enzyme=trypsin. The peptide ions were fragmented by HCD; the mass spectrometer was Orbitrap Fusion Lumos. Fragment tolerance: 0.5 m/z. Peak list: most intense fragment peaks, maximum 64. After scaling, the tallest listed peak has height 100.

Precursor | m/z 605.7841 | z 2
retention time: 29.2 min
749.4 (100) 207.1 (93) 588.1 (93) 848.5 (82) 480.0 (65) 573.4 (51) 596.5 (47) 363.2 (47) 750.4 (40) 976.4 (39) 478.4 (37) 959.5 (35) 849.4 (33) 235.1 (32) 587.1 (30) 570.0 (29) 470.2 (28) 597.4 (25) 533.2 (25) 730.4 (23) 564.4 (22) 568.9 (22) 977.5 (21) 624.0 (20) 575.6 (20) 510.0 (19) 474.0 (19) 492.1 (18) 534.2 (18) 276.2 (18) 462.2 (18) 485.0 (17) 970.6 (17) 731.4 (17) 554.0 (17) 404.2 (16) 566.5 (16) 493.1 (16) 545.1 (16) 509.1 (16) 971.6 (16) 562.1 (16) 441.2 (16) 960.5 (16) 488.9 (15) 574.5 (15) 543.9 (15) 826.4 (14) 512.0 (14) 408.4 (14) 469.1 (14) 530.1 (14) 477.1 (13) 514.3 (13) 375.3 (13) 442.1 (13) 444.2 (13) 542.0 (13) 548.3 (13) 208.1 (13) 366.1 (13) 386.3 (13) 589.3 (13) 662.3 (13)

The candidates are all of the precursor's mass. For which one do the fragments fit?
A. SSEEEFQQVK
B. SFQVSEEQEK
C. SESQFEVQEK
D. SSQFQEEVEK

Chosen: B (SFQVSEEQEK). Matched b and y ion counts: 1 for A, 13 for B, 3 for C and 3 for D.

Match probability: 0.99
Peak assignments:
y6	749.4
a2	207.1
y7	848.5
prec-H2O²⁺	596.5
b3	363.2
y6 13C	750.4
y8	976.4
y7 13C	849.4
b2	235.1
y4	533.2
y8 13C	977.5
y2	276.2
b4	462.2
y3	404.2
y8²⁺	488.9
y6²⁺	375.3
b4-H2O	444.2
y5	662.3